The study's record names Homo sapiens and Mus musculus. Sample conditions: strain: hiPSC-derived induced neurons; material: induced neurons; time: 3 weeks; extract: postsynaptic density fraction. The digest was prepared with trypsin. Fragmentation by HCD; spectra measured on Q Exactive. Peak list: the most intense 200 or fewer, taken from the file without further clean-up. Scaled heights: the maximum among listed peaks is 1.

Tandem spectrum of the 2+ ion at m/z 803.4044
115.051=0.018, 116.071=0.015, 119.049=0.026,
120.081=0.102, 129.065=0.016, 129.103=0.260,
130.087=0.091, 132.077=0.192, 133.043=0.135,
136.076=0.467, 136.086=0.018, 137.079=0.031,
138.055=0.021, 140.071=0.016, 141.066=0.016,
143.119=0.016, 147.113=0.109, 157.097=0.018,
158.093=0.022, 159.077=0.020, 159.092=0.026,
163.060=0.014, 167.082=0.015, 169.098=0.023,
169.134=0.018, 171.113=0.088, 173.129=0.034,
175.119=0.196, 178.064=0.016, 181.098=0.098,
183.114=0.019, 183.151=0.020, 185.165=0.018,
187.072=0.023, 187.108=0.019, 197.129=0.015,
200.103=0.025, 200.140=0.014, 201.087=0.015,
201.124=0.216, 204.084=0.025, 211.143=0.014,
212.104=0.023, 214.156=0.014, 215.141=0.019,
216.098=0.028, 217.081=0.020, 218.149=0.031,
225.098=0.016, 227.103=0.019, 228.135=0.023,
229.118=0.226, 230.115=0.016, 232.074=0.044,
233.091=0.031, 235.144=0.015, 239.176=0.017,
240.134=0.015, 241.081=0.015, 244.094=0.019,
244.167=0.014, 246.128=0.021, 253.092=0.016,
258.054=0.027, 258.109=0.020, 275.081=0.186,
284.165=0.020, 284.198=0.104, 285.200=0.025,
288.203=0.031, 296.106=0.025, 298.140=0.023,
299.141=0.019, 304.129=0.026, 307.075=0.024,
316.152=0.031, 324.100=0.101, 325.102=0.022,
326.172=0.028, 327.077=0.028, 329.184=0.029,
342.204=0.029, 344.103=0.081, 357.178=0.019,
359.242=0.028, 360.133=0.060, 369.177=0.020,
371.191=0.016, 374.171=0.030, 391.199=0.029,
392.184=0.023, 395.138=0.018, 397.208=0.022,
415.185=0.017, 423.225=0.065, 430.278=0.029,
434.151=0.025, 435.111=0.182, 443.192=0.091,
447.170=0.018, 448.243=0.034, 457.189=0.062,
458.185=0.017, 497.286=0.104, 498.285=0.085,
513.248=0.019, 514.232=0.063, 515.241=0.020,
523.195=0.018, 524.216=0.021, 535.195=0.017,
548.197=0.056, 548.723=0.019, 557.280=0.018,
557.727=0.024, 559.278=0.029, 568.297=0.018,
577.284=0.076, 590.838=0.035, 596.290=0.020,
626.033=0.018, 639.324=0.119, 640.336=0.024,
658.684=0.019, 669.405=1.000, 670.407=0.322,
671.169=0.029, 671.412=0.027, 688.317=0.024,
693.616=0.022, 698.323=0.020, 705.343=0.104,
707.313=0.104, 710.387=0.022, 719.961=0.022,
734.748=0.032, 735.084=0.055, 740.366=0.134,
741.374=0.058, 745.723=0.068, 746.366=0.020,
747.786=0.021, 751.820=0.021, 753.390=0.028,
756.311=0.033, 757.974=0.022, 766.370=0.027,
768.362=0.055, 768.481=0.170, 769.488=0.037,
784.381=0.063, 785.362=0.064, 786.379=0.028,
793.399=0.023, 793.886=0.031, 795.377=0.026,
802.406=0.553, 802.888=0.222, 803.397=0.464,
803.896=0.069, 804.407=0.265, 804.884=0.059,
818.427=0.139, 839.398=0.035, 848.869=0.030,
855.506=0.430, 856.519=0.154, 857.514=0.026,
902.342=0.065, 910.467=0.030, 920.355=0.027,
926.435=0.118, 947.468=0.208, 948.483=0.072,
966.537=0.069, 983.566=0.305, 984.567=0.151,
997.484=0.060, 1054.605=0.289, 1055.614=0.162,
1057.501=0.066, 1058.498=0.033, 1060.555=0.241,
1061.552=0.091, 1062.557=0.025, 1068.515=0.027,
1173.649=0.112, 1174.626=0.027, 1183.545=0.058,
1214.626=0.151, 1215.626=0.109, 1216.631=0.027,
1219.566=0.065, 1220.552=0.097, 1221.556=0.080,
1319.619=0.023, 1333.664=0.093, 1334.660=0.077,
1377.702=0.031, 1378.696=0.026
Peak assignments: 175.12 = y1 +R; 288.20 = y2 +L; 359.24 = y3 +A; 430.28 = y4 +A; 669.41 = y7 +PAA; 768.48 = y8 +V; 855.51 = y9 +S; 983.57 = y10 +Q; 1054.61 = y11 +A; 1214.63 = y12 +C[+57.0215]; 1377.70 = y13 +Y; 229.12 = b2 +EV; 392.18 = b3 +Y; 158.09 = y1-NH3; 966.54 = y10-NH3; 374.17 = b3-H2O; 201.12 = a2; 240.13 = internal PAA; 360.13 = internal C[+57.0215]AQ; 395.14 = internal YC[+57.0215]A; 447.17 = internal C[+57.0215]AQS; 523.20 = internal YC[+57.0215]AQ; 133.04 = imm. C(cam); 136.08 = imm. Y; 137.08 = imm. Y M+1; 670.41 = y7 M+1; 671.41 = y7 M+2; 769.49 = y8 M+1; 984.57 = y10 M+1; 1055.61 = y11 M+1; 1215.63 = y12 M+1; 1216.63 = y12 M+2; 1378.70 = y13 M+1
Peptide: EVYC[+57.0215]AQSVPAAAALR
Reliability: 99%
Mass error: -2.4 ppm; Cleavages seen: 11 of 14; Protein match: Thrombospondin type-1 domain-containing protein 7B (THSD7B, Q9C0I4); Protein's organism: Homo sapiens; Measured neutral mass: 1604.794 Da; Order not shown by the fragments: E1-V2, P9-A11